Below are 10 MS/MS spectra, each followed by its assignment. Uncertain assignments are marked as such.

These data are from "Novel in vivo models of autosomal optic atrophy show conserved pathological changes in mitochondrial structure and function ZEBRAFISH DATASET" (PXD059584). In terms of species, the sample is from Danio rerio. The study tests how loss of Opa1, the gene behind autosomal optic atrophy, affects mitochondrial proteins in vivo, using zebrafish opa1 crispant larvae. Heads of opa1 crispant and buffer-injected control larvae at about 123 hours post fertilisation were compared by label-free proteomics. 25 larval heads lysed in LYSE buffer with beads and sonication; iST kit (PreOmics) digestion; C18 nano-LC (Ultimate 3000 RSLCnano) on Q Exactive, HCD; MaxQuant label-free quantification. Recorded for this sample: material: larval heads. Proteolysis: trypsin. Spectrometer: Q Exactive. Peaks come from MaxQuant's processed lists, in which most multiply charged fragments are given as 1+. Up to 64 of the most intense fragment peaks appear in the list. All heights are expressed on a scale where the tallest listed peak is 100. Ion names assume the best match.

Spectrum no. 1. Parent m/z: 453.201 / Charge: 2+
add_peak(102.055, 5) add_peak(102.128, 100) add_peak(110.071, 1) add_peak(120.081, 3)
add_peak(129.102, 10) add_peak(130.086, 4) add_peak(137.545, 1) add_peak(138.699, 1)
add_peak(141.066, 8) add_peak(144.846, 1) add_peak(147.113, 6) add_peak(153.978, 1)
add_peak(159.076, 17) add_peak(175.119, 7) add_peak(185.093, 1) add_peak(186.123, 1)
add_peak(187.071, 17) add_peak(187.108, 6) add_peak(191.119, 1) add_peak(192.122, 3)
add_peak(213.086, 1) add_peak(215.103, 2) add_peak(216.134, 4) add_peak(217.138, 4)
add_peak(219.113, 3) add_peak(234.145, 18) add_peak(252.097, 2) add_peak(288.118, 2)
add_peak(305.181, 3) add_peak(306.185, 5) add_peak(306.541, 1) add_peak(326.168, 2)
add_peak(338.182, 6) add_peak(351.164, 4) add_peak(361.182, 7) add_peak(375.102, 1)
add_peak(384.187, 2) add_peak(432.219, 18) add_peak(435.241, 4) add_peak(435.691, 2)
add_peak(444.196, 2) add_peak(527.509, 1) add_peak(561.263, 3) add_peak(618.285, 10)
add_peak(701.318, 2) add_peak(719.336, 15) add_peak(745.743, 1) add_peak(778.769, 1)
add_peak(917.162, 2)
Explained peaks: y4 432.219; a2 159.076; b2 187.071; y7 719.336; y6 618.285; y3 361.182; y1 175.119; imm. E 102.055; y7-H2O 2+ 351.164; y5 561.263; y7-H2O 701.318; p-H2O 2+ 444.196; b3 288.118
Call: GETGEAGER (prob. 95%)

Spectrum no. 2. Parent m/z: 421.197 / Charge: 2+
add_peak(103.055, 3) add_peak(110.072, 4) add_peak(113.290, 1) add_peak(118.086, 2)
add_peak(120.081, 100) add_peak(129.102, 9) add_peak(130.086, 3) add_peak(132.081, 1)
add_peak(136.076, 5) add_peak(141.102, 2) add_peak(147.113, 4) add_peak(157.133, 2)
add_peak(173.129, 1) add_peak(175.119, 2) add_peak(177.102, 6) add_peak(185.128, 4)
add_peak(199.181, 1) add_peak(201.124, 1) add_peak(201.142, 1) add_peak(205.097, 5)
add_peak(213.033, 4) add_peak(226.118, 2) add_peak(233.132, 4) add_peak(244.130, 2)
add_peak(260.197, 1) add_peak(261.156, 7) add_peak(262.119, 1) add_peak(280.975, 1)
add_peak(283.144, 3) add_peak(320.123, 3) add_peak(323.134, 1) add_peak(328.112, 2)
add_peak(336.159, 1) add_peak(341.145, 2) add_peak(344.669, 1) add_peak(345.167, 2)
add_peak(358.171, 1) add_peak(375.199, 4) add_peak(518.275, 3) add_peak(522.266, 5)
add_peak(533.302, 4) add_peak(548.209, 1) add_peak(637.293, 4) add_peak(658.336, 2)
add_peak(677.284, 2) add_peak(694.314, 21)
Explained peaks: imm. F 120.081; y6 694.314; y1-H2O 129.102; y2 261.156; a2 177.102; b2 205.097; y4 522.266; y1 147.113; y3 375.199; y5 637.293; b3 320.123; y1-NH3 130.086; y2-NH3 244.130; y6-NH3 677.284; y3-NH3 358.171; FN internal 262.119
Call: FGDFNNK (prob. 98%)

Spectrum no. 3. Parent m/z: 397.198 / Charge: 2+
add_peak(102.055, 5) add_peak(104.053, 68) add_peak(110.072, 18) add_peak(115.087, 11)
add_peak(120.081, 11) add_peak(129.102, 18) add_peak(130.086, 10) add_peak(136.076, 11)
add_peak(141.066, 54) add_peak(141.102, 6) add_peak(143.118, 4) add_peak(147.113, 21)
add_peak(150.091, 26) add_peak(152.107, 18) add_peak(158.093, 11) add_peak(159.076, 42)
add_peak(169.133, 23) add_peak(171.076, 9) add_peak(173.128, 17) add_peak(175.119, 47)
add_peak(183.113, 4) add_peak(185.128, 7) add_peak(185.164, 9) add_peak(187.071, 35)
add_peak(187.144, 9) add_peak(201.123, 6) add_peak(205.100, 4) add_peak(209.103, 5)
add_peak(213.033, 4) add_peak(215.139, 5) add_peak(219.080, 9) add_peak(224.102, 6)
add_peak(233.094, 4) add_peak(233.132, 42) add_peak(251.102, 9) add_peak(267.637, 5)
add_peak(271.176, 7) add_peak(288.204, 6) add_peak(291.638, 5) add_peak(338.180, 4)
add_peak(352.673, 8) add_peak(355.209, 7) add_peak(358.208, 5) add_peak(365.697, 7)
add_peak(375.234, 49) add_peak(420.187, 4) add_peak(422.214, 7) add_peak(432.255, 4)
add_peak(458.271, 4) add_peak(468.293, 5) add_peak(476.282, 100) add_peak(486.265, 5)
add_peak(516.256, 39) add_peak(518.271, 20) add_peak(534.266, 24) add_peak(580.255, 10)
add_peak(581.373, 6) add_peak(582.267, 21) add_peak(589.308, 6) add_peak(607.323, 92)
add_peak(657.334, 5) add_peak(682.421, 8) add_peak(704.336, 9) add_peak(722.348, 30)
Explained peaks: y4 476.282; y5 607.323; imm. M 104.053; y3 375.234; y1 175.119; a2 159.076; b2 187.071; y6 722.348; SL-CO internal 173.128; y1-NH3 158.093; y6-H2O 704.336; y6-H2O 2+ 352.673; y2-NH3 271.176; y2 288.204; y5-H2O 589.308; SL internal 201.123; y3-NH3 358.208; MT internal 233.094; SL-H2O internal 183.113; MT-CO internal 205.100; y4-H2O 458.271
Call: ADMTSLR (prob. 95%)

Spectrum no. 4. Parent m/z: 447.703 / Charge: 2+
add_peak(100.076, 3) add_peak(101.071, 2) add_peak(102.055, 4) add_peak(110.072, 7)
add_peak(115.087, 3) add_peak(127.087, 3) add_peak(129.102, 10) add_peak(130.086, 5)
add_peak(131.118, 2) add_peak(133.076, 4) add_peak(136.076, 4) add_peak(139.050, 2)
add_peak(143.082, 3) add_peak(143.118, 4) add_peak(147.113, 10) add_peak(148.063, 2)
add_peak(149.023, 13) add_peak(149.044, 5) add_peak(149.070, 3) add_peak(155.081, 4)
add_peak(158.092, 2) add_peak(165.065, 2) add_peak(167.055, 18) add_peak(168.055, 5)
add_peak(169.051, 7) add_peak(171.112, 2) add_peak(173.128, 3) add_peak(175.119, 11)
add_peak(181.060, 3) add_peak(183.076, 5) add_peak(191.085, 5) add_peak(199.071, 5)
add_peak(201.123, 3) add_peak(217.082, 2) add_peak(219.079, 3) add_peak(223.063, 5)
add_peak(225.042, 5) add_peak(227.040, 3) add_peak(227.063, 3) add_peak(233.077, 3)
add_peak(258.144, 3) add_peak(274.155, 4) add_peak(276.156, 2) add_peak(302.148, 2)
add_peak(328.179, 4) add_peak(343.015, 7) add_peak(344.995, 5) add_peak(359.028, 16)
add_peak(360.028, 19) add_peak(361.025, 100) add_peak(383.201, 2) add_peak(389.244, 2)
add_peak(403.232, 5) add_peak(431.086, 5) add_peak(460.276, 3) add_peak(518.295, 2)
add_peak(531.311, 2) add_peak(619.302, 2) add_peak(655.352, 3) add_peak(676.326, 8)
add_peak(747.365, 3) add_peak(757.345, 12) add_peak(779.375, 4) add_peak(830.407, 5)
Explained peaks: y1 175.119; y6 676.326; a2 191.085; y3 403.232; b2-CH4SO 155.081; imm. E 102.055; y7 747.365; b2 219.079; y5 619.302; y1-NH3 158.092
Call: M[Oxidation]AGSELDR (prob. 80%)

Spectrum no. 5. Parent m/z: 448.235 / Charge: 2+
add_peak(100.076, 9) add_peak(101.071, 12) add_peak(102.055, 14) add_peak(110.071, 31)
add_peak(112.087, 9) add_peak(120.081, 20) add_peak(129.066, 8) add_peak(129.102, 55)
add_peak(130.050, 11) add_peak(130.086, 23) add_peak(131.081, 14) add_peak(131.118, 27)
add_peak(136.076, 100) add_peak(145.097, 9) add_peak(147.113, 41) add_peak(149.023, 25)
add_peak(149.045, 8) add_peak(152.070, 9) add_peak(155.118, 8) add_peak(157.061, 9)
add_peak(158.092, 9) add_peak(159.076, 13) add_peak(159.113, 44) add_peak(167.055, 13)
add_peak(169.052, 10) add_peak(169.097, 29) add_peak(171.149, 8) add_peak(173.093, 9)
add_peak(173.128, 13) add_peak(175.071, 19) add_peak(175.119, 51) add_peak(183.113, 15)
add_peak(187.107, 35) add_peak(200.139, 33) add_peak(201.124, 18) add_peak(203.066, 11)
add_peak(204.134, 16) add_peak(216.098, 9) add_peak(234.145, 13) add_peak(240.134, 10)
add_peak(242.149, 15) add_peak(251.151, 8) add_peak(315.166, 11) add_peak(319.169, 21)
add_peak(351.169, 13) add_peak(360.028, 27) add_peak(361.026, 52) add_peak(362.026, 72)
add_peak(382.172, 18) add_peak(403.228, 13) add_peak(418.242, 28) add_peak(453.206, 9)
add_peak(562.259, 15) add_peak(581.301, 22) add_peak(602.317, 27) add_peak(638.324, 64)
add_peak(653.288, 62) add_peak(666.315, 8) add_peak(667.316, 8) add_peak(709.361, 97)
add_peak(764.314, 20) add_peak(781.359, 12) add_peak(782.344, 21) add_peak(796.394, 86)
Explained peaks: imm. Y 136.076; y7 709.361; y8 796.394; y6 638.324; y1 175.119; a2 159.113; b2 187.107; b2-H2O 169.097; y4 418.242; y5 581.301; y3 319.169; b4 315.166; b3-H2O 240.134; imm. R-NH3 112.087; y1-NH3 158.092; SAG internal 216.098
Call: VSAGYVSGR (prob. 99%)

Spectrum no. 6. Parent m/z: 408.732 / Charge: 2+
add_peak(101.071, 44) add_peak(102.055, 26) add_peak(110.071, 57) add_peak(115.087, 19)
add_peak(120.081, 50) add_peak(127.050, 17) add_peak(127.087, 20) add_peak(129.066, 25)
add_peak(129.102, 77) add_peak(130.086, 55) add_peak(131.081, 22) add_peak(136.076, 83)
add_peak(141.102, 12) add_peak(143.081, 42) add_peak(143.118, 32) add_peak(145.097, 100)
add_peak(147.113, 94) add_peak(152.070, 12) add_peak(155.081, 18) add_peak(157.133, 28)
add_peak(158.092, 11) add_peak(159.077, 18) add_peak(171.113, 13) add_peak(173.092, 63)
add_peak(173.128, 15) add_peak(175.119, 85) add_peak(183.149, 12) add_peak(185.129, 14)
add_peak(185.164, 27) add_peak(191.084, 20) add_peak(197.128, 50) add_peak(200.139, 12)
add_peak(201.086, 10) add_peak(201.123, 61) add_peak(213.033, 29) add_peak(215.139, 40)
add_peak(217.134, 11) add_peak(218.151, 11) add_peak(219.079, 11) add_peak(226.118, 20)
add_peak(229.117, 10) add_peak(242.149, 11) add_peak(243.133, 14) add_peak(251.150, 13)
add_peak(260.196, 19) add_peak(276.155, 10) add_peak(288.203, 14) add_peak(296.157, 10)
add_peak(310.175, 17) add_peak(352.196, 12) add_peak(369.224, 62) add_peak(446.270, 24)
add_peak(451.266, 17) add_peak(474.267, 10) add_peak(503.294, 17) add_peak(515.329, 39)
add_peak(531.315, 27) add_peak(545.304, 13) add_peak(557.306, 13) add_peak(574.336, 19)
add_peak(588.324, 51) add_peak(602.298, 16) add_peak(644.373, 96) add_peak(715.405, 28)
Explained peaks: a2 145.097; y5 644.373; y1 175.119; b2 173.092; y4 515.329; y6 715.405; imm. E 102.055; b2-H2O 155.081; y2 288.203; y1-NH3 158.092
Call: TAELNIR (prob. 40%) or TAEINLR (prob. 40%)

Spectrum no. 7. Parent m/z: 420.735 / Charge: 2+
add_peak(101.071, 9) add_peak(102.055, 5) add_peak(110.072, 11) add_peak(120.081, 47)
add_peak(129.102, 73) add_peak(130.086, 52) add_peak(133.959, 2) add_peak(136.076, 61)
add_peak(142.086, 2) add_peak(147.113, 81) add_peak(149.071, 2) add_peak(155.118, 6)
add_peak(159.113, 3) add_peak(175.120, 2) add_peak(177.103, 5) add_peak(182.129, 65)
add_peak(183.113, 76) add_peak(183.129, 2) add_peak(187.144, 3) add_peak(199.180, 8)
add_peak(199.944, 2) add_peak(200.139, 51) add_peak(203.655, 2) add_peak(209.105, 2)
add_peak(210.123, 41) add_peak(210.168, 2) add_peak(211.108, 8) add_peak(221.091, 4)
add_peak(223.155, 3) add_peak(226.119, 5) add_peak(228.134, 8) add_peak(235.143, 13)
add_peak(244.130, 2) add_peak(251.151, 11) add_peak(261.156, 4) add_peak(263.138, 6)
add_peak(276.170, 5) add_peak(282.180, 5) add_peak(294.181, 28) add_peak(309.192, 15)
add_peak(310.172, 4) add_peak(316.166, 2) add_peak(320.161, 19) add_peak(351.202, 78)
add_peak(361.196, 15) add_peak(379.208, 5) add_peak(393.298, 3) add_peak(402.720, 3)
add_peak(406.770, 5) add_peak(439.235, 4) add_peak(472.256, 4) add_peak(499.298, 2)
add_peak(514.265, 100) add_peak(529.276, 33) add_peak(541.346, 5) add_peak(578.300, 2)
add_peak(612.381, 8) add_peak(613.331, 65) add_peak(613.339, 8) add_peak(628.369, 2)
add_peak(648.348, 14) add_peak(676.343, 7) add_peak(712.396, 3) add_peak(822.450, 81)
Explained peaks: y4 514.265; y1 147.113; y3 351.202; y1-H2O 129.102; y5 613.331; imm. Y 136.076; y1-NH3 130.086; a2 200.139; imm. F 120.081; b2-H2O 210.123; b5-H2O 529.276; y2 294.181; VYG internal 320.161; b3-H2O 309.192; VY-CO internal 235.143; a1 101.071; b2 228.134; b2-NH3 211.108; b6-H2O 676.343; VY internal 263.138; y2-H2O 276.170; b4-H2O 472.256; b3-NH3 310.172; YG internal 221.091; y6 712.396
Call: QVVYGFK (prob. 98%)

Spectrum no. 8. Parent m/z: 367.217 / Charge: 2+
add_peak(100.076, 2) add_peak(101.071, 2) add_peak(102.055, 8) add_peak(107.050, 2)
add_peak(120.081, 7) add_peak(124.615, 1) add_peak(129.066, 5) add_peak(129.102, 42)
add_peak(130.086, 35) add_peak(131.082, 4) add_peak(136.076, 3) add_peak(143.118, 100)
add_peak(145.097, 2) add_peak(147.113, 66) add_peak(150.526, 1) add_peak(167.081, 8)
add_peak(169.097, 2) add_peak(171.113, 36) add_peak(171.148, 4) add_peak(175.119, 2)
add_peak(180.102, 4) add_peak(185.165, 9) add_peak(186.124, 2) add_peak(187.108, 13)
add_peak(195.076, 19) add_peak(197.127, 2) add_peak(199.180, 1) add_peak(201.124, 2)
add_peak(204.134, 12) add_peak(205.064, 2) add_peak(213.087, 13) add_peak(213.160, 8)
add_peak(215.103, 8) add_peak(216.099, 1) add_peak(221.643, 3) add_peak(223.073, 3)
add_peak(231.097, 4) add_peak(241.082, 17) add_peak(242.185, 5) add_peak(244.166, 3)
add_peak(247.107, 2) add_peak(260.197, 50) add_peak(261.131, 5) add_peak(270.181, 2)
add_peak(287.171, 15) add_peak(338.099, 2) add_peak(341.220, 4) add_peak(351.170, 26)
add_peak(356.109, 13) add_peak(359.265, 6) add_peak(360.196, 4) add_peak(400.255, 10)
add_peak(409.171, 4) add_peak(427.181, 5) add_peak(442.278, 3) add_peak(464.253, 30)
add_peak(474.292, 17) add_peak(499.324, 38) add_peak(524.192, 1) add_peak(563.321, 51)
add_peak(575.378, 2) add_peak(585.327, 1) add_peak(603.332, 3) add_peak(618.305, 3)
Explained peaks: a2 143.118; y1 147.113; y5 563.321; y1-H2O 129.102; y5-CH4SO 499.324; b2 171.113; y1-NH3 130.086; y4 464.253; y3 351.170; y3-CH4SO 287.171; y2-NH3 187.108; y2 204.134; y4-CH4SO 400.255; VL-CO internal 185.165; VL internal 213.160; a3 242.185; VLM[Oxidation] internal 360.196; M[Oxidation]G internal 205.064; y2-H2O 186.124; b3 270.181
Call: AVVLM[Oxidation]GK (prob. 70%)

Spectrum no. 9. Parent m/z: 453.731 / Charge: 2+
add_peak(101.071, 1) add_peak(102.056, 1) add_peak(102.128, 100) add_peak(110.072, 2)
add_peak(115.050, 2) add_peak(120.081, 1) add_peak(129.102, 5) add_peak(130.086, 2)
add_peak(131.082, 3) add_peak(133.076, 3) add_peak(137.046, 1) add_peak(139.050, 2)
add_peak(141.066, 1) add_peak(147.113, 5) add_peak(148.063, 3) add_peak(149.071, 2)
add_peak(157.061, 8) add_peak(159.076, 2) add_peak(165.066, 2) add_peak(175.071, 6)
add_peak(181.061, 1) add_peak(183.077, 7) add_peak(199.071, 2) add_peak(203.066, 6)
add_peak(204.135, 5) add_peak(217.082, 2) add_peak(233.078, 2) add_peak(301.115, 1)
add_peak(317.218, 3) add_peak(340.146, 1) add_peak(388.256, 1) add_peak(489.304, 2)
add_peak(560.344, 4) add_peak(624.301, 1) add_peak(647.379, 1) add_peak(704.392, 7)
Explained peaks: y8 704.392; b2 203.066; a2 175.071; y2 204.135; y1-H2O 129.102; y1 147.113; y6 560.344; y3 317.218; y5 489.304; y1-NH3 130.086; y4 388.256; y7 647.379
Call: SDGSATALGK (prob. 99%)

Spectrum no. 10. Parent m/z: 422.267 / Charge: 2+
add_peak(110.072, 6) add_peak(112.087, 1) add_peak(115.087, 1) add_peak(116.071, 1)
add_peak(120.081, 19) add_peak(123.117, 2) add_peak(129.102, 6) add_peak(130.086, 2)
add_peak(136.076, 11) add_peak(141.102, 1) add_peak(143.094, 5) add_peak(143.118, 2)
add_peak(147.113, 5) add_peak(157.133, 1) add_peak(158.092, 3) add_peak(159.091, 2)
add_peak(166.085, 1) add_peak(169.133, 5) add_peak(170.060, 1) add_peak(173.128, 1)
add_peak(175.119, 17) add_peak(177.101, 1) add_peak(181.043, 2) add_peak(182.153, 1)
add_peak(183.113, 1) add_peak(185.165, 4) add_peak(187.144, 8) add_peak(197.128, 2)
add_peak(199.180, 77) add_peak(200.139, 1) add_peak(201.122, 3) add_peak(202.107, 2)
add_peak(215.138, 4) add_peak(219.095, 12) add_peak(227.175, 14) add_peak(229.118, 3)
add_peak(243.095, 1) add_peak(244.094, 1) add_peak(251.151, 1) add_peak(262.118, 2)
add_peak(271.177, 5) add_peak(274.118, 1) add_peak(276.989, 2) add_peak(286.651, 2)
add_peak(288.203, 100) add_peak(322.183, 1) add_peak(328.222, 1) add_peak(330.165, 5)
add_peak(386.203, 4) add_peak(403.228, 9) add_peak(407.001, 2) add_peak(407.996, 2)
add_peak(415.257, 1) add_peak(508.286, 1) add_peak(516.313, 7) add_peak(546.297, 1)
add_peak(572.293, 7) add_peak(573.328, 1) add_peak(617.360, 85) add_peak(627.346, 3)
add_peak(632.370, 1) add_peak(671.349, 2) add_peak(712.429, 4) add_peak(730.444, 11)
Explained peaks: y2 288.203; y5 617.360; a2 199.180; y1 175.119; b2 227.175; y6 730.444; y3 403.228; IT-CO internal 187.144; y4 516.313; TLD internal 330.165; y2-NH3 271.177; IT internal 215.138; y3-NH3 386.203; y6-H2O 712.429; y1-NH3 158.092; LD-CO internal 201.122; LD internal 229.118; IT-H2O internal 197.128; imm. R-NH3 112.087; b3 328.222
Call: LITLDIR (prob. 95%)